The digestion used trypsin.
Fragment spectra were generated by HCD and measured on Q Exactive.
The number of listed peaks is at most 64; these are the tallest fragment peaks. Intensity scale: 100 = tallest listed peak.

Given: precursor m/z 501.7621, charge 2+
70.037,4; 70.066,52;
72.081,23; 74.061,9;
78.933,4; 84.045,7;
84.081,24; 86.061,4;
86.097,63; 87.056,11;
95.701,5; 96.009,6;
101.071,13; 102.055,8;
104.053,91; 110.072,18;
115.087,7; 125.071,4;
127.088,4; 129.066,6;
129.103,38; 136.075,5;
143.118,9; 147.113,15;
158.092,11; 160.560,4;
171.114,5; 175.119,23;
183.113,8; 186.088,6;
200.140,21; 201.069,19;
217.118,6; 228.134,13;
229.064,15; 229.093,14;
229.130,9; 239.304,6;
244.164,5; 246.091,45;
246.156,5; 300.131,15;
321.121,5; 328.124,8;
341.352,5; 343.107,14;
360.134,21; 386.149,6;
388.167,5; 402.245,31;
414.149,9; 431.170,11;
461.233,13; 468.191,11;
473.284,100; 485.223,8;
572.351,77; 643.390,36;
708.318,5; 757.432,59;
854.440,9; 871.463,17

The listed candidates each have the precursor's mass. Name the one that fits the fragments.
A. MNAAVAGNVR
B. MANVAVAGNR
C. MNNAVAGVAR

Answer: C (MNNAVAGVAR).

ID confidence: 0.99
Peak annotations:
y1	175.119
y2	246.156
y4	402.245
y5	473.284
y6	572.351
y7	643.390
y8	757.432
b2	246.091
b3	360.134
b4	431.170
y1-NH3	158.092
y2-NH3	229.130
y9-NH3	854.440
b2-NH3	229.064
b3-NH3	343.107
b4-NH3	414.149
internal-AG-CO	101.071
internal-AG	129.066
internal-AV-CO	143.118
internal-AV	171.114
internal-NA	186.088
internal-VAG	228.134
internal-NN	229.093
internal-NNA	300.131
V immonium	72.081
N immonium	87.056
M immonium	104.053